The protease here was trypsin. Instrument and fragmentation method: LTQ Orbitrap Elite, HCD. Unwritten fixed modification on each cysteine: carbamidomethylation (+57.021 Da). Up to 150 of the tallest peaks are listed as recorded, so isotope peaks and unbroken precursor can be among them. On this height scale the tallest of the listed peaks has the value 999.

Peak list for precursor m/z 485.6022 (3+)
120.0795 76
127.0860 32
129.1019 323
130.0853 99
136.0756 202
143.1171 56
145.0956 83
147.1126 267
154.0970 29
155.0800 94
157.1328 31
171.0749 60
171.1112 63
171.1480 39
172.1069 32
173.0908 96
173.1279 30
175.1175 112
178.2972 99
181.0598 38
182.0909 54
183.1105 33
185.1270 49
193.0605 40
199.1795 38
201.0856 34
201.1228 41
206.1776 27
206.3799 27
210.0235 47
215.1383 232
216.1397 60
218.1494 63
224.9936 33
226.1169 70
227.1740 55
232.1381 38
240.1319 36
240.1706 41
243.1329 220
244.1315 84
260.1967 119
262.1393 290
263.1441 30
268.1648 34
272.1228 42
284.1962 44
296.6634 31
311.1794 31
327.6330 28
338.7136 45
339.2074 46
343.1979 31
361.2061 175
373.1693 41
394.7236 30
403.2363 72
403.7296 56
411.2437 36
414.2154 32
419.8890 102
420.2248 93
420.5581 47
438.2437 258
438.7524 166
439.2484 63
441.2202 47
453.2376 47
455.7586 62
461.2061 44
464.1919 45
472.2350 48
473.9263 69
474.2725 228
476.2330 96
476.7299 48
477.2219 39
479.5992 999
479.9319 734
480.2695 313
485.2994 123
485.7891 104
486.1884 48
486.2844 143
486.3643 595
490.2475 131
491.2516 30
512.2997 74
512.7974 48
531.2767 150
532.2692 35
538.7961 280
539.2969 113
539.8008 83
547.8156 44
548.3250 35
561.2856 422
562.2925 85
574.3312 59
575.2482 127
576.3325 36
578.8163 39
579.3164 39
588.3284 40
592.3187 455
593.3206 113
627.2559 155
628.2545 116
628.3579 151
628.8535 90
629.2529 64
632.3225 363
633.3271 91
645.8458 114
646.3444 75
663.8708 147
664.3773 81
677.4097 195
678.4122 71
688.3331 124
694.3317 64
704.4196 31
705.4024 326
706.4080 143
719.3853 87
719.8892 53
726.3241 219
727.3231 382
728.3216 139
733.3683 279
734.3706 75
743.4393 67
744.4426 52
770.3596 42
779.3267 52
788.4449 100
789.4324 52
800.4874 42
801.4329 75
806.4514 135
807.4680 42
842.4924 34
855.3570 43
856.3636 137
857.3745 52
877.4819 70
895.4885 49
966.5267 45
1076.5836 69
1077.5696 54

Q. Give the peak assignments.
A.
147.11,y1
262.14,y2
361.21,y3
490.25,y4
561.29,y5
632.32,y6
733.37,y7
578.82,y11²⁺
628.36,y12²⁺
663.87,y13²⁺
129.10,y1-H2O
130.09,y1-NH3
244.13,y2-H2O
343.20,y3-H2O
472.24,y4-H2O
182.09,b2-H2O
438.24,b4-NH3
592.32,b6-NH3
296.66,b6-NH3²⁺
704.42,b7-H2O
705.40,b7-NH3
806.45,b8-NH3
403.24,b8-H2O²⁺
403.73,b8-NH3²⁺
877.48,b9-NH3
438.75,b9-H2O²⁺
474.27,b10-H2O²⁺
1076.58,b11-H2O
1077.57,b11-NH3
538.80,b11-H2O²⁺
588.33,b12-H2O²⁺
645.85,b13-H2O²⁺
172.11,a2
479.60,prec-H2O³⁺
127.09,internal PG-CO
143.12,internal AV-CO
145.10,internal TA-CO
155.08,internal PG
171.11,internal AV
173.09,internal TA
201.09,internal AE
215.14,internal IT
268.16,internal PGI
272.12,internal AAE
311.18,internal RPG
373.17,internal TAAE
216.14,internal IT iso1
263.14,y2 iso1
439.25,b4-NH3 iso1
479.93,prec-H2O³⁺ iso1
480.27,prec-H2O³⁺ iso2
491.25,y4 iso1
539.30,b11-H2O²⁺ iso1
539.80,b11-H2O²⁺ iso2
562.29,y5 iso1
579.32,y11²⁺ iso1
593.32,b6-NH3 iso1
633.33,y6 iso1
646.34,b13-H2O²⁺ iso1
664.38,y13²⁺ iso1
706.41,b7-NH3 iso1
734.37,y7 iso1

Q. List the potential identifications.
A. QAVRPGITAAEVDK
Assignment confidence: 99%

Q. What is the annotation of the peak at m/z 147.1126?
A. The annotation at m/z 147.1126 is y1, which stands for the last residue (K), charge 1+.

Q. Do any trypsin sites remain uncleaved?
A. No, none.

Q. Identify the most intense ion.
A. m/z 479.5992 corresponds to prec-H2O³⁺, i.e. the whole peptide after loss of water.